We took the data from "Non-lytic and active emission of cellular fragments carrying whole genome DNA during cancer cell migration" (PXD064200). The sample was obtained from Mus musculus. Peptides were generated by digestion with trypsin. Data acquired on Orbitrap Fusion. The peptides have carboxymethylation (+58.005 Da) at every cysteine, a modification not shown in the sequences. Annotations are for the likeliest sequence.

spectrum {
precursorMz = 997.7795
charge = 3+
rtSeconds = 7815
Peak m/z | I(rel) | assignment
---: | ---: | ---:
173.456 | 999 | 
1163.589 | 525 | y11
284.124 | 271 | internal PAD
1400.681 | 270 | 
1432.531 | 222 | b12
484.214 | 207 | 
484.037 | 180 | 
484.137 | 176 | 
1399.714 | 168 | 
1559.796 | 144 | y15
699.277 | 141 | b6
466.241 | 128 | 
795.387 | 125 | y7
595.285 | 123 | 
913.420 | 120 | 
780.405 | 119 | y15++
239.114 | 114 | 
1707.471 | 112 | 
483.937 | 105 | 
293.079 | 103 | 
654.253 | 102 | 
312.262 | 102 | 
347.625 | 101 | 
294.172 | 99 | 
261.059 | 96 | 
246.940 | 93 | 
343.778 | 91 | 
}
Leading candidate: SHCIAEVENDEM(+15.99)PADLPSLAADFVESK
Certainty: 0.60